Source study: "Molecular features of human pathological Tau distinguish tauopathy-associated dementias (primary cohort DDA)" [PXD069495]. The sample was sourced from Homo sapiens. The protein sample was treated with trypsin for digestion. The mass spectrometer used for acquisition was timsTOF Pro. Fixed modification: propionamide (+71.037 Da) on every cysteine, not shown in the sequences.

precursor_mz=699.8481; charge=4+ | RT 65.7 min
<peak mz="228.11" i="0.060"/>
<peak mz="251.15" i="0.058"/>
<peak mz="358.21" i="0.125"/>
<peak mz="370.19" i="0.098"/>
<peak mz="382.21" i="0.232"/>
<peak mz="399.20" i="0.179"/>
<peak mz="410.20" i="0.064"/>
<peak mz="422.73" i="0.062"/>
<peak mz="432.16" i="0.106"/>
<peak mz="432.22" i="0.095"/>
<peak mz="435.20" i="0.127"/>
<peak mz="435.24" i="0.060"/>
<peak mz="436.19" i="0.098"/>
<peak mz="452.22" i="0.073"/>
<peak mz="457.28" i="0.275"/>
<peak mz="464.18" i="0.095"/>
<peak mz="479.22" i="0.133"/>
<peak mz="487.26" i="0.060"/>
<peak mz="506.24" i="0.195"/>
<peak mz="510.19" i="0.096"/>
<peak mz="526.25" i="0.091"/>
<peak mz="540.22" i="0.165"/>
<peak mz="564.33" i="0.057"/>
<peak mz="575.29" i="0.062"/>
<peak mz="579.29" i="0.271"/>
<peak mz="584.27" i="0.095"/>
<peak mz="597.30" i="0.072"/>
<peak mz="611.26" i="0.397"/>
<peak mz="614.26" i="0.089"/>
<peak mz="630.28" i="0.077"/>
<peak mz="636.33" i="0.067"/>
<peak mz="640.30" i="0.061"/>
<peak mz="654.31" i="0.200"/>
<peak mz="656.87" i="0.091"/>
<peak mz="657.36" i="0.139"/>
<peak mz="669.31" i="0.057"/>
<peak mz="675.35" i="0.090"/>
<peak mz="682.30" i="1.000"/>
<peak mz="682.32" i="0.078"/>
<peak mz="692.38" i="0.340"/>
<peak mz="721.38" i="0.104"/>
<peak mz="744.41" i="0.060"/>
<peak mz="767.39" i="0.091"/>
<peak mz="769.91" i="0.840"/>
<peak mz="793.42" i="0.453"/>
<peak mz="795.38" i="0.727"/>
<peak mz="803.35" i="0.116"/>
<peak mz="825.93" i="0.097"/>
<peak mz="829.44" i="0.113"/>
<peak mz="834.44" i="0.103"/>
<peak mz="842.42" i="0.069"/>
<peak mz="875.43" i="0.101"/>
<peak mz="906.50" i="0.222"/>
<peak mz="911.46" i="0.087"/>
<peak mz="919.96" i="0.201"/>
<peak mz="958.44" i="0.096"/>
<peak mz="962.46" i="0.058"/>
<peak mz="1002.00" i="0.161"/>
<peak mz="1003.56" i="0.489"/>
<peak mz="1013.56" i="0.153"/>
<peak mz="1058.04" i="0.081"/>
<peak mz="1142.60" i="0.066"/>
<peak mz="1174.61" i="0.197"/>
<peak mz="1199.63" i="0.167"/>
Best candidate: HIDCAAIYGNEPEIGEALKEDVGPGK, 99%
Molecular formula: C121H190N32O42S; Monoisotopic mass: 2795.3436 Da; Precursor error: +7.0 ppm; Matched intensity: 51%; Bond coverage: 16 of 25; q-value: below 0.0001; Source protein: Aldo-keto reductase family 1 member A1 (AKR1A1, P14550); Species: Homo sapiens; Residues whose order the peaks leave open: H1-I2, D3-C4, G9-N10, A17-L18, K19-D21, G23-K26
Assigned peaks:
<peak mz="228.11" i="0.060"/> (?)
<peak mz="251.15" i="0.058"/> (b2)
<peak mz="358.21" i="0.125"/> (y4)
<peak mz="370.19" i="0.098"/> (?)
<peak mz="382.21" i="0.232"/> (?)
<peak mz="399.20" i="0.179"/> (?)
<peak mz="410.20" i="0.064"/> (?)
<peak mz="422.73" i="0.062"/> (?)
<peak mz="432.16" i="0.106"/> (internal DCAA)
<peak mz="432.22" i="0.095"/> (?)
<peak mz="435.20" i="0.127"/> (?)
<peak mz="435.24" i="0.060"/> (?)
<peak mz="436.19" i="0.098"/> (?)
<peak mz="452.22" i="0.073"/> (?)
<peak mz="457.28" i="0.275"/> (y5)
<peak mz="464.18" i="0.095"/> (internal YGNE)
<peak mz="479.22" i="0.133"/> (?)
<peak mz="487.26" i="0.060"/> (?)
<peak mz="506.24" i="0.195"/> (?)
<peak mz="510.19" i="0.096"/> (?)
<peak mz="526.25" i="0.091"/> (internal PEIGE)
<peak mz="540.22" i="0.165"/> (b4)
<peak mz="564.33" i="0.057"/> (?)
<peak mz="575.29" i="0.062"/> (?)
<peak mz="579.29" i="0.271"/> (?)
<peak mz="584.27" i="0.095"/> (?)
<peak mz="597.30" i="0.072"/> (?)
<peak mz="611.26" i="0.397"/> (b5)
<peak mz="614.26" i="0.089"/> (?)
<peak mz="630.28" i="0.077"/> (?)
<peak mz="636.33" i="0.067"/> (?)
<peak mz="640.30" i="0.061"/> (?)
<peak mz="654.31" i="0.200"/> (a6)
<peak mz="656.87" i="0.091"/> (y13(2+))
<peak mz="657.36" i="0.139"/> (?)
<peak mz="669.31" i="0.057"/> (?)
<peak mz="675.35" i="0.090"/> (?)
<peak mz="682.30" i="1.000"/> (b6)
<peak mz="682.32" i="0.078"/> (?)
<peak mz="692.38" i="0.340"/> (?)
<peak mz="721.38" i="0.104"/> (y14(2+))
<peak mz="744.41" i="0.060"/> (?)
<peak mz="767.39" i="0.091"/> (a7)
<peak mz="769.91" i="0.840"/> (y15(2+))
<peak mz="793.42" i="0.453"/> (?)
<peak mz="795.38" i="0.727"/> (b7)
<peak mz="803.35" i="0.116"/> (?)
<peak mz="825.93" i="0.097"/> (y16-NH3(2+))
<peak mz="829.44" i="0.113"/> (y8)
<peak mz="834.44" i="0.103"/> (y16(2+))
<peak mz="842.42" i="0.069"/> (?)
<peak mz="875.43" i="0.101"/> (?)
<peak mz="906.50" i="0.222"/> (?)
<peak mz="911.46" i="0.087"/> (?)
<peak mz="919.96" i="0.201"/> (y18(2+))
<peak mz="958.44" i="0.096"/> (b8)
<peak mz="962.46" i="0.058"/> (?)
<peak mz="1002.00" i="0.161"/> (?)
<peak mz="1003.56" i="0.489"/> (?)
<peak mz="1013.56" i="0.153"/> (y10)
<peak mz="1058.04" i="0.081"/> (y20(2+))
<peak mz="1142.60" i="0.066"/> (y11)
<peak mz="1174.61" i="0.197"/> (?)
<peak mz="1199.63" i="0.167"/> (y12)